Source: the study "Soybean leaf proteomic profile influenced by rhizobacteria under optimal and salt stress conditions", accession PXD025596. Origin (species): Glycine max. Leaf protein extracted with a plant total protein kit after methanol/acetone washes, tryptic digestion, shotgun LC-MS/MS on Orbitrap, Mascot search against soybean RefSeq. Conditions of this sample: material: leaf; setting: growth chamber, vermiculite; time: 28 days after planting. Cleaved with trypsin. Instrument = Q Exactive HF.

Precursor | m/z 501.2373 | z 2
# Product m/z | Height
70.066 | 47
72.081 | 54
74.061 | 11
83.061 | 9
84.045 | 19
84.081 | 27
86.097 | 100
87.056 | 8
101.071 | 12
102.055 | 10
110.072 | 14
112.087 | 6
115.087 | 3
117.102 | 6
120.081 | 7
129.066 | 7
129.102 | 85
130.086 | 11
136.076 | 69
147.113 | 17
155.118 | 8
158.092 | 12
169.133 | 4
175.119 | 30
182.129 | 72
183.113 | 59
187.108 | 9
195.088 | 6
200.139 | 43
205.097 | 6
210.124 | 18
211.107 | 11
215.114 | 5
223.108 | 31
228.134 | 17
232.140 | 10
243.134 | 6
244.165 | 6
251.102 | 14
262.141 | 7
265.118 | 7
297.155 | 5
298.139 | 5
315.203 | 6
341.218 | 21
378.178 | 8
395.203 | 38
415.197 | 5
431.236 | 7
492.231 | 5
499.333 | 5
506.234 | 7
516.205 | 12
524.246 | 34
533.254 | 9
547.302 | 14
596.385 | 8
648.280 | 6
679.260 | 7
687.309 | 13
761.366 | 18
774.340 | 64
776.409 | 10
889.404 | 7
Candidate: QVSYEYGR
Match confidence: 99%
Calculated monoisotopic mass: 1000.4614 Da
Matched intensity: 41%
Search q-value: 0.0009
Measured neutral mass: 1000.460 Da
Peak annotations:
175.119 y1
232.140 y2
395.203 y3
524.246 y4
687.309 y5
774.340 y6
228.134 b2
158.092 y1-NH3
215.114 y2-NH3
378.178 y3-NH3
506.234 y4-H2O
210.124 b2-H2O
211.107 b2-NH3
297.155 b3-H2O
298.139 b3-NH3
101.071 a1
200.139 a2
492.231 precursor-H2O++
72.081 V immonium
84.045 E-H2O immonium
102.055 E immonium
112.087 R-NH3 immonium
136.076 Y immonium